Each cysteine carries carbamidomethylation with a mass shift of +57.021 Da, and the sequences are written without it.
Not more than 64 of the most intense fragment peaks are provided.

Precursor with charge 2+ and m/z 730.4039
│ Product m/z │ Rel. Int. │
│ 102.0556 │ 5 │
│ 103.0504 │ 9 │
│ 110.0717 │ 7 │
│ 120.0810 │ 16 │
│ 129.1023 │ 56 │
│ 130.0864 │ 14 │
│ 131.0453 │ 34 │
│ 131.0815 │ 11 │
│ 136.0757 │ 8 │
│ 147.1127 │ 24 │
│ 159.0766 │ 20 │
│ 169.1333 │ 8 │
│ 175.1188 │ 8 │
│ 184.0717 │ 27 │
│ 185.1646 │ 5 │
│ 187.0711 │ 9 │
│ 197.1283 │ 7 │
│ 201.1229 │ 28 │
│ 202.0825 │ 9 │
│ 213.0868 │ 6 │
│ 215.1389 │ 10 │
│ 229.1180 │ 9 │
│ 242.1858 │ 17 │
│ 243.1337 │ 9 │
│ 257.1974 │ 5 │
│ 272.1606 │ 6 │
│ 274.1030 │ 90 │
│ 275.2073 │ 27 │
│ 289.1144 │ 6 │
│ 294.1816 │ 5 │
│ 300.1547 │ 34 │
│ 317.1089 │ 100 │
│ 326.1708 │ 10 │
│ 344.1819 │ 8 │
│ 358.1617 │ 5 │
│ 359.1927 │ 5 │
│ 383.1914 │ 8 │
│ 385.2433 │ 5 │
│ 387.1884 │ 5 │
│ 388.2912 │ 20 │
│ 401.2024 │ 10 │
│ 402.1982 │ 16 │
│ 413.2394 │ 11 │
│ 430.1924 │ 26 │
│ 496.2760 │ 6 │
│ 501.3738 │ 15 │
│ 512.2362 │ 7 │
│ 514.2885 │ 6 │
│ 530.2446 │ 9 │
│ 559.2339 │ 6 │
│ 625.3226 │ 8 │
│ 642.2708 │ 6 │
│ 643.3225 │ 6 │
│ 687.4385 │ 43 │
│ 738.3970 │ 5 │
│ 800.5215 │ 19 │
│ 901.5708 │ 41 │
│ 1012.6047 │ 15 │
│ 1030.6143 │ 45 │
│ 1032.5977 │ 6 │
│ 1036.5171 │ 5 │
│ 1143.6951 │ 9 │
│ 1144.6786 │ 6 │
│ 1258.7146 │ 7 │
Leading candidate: [Carbamyl]-SADIETIGEILKK - 0.99
PTMs: carbamylation on the N-terminus
Calculated mass: 1458.7930 Da
Intensity explained: 75%
Bond coverage: 11 of 12
Source protein: Heterogeneous nuclear ribonucleoprotein K (HNRNPK, P61978)
Protein positions: 91-103
Taxon: Homo sapiens
Neutral mass: 1458.793 Da
Ion assignments: 102.06 [imm E], 103.05 [a1], 129.10 [y1-18], 130.09 [y1-17], 131.05 [b1], 147.11 [y1], 159.08 [int. AD-28], 184.07 [b2-18], 187.07 [int. AD], 197.13 [int. TI-18], 201.12 [int. DI-28], 202.08 [b2], 215.14 [int. TI], 229.12 [int. DI], 242.19 [int. LK], 243.13 [int. IE], 257.20 [y2-18], 272.16 [int. TIG], 275.21 [y2], 289.11 [a3], 300.15 [int. ADI], 317.11 [b3], 326.17 [int. IET-18], 344.18 [int. IET], 358.16 [int. DIE], 388.29 [y3], 401.20 [int. ETIG], 402.20 [a4], 413.24 [int. IGEI], 430.19 [b4], 501.37 [y4], 559.23 [b5], 642.27 [b6-18], 687.44 [y6], 800.52 [y7], 901.57 [y8], 1012.60 [y9-18], 1030.61 [y9], 1143.70 [y10], 1258.71 [y11]

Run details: Sampled organism(s): Homo sapiens. Fragment ions were generated by HCD.